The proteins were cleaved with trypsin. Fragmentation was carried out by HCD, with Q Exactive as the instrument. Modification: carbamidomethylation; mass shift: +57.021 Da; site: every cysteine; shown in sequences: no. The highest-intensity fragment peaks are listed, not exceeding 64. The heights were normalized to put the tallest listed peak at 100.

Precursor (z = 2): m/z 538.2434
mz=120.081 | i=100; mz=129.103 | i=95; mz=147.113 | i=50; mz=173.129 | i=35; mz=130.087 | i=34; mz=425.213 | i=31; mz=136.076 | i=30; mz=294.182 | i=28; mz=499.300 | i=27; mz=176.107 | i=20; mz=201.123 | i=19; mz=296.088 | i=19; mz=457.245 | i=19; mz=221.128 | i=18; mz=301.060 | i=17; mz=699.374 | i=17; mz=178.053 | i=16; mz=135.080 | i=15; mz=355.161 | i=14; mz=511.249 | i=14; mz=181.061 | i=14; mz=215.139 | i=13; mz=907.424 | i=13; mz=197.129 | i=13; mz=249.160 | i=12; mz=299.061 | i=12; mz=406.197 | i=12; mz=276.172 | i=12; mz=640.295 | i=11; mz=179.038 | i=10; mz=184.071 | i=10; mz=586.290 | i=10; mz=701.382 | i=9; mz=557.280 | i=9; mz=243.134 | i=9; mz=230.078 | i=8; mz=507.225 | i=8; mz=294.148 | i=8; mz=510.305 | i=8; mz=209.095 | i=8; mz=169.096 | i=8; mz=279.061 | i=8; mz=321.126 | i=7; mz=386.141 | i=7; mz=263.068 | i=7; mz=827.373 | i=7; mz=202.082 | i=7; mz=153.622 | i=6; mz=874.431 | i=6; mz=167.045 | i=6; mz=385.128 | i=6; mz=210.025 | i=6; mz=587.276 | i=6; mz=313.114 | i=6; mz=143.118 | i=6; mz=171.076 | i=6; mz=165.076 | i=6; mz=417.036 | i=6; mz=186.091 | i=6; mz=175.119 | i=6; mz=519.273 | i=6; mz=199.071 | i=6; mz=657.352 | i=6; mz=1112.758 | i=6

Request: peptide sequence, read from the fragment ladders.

Precursor at m/z 538.2434 and 2+, hence neutral mass 1074.472 Da.

Here is the y series, read from the C-terminus and starting from water plus a proton (19.018):
y1 147.113: +128.095 = K
y2 294.182: +147.069 = F
y3 457.245: +163.063 = Y
y4 586.290: +129.045 = E
y5 699.374: +113.084 = L/I
The whole peptide (MH+) lies 376.11 above the last y ion, matching an unresolved gap

So far the sequence reads <gap 376.11>LEYFK, with masses in place of the unread parts. Each L may be isoleucine.

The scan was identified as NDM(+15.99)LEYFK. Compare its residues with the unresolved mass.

NDM(+15.99) accounts for the 376.11 gap (calc. 376.105).
The peptide's calculated mass is 1074.469 Da.

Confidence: 99%
Annotated peaks: immonium F 120.081 | y1-18 129.103 | y1-17 130.087 | immonium Y 136.076 | y1 147.113 | a2 202.082 | b2 230.078 | y2-18 276.172 | y2 294.182 | b3-64 313.114 | int LEY 406.197 | y3 457.245 | y4 586.290 | y5 699.374